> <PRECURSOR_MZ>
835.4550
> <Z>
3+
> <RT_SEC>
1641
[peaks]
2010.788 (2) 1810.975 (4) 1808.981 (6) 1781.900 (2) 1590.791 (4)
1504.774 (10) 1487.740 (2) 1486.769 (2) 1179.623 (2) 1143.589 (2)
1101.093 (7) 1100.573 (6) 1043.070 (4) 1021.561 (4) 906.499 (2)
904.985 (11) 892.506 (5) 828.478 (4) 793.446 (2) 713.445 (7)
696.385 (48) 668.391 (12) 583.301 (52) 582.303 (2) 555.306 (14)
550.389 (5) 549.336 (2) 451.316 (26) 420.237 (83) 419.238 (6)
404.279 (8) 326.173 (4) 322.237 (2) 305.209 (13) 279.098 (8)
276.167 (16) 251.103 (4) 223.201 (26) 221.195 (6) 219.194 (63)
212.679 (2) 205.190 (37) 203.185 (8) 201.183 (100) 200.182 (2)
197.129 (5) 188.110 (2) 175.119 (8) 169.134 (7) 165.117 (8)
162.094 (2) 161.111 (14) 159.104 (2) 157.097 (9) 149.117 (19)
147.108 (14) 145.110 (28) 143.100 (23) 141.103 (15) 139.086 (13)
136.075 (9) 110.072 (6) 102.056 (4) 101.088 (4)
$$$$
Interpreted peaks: 451.316 y1 +K(+304.21) | 550.389 y2 +V | 713.445 y3 +Y | 828.478 y4 +D | 549.336 y6(2+) +LR | 1808.981 y12 | 904.985 y12(2+) | 1043.070 y14(2+) +YI | 420.237 b1 +(+304.21)-D | 583.301 b2 +Y | 696.385 b3 +I | 793.446 b4 +P | 892.506 b5 +V | 1021.561 b6 +E | 555.306 a2 | 668.391 a3 | 326.173 int PVE | 102.056 imm. E | 136.075 imm. Y
Matches:
1. (+304.21)-DYIPVEQEELRDYVK(+304.21) 99%
Monoisotopic mass: 2503.3420 Da; Mass error: +0.5 ppm; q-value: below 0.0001; From protein: Cytoplasmic dynein 1 heavy chain 1 (A0A3Q1GM75); Location: 2870-2884; Organism: Acanthochromis polyacanthus

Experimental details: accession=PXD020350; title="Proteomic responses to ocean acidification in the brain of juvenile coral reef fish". The sample derives from Acanthochromis polyacanthus. Whole brain proteins from AllPrep flow-through, acetone precipitated, urea lysis, trypsin digestion, Sep-Pak desalting, iTRAQ 8-plex labelling of pooled samples, SCX fractionation into 15 fractions, nanoLC-MS/MS on Q Exactive HF, positive mode, top-10 HCD, three technical replicates. Sample details: material: whole brain; time: juvenile, 5 weeks old; extract: protein, tryptic peptides, SCX fractionated; mixed channels: control and elevated CO2 (short-term, long-term, inter-generational) for sensitive and tolerant parental phenotypes. Cleaved with trypsin. MS instrument: Q Exactive HF.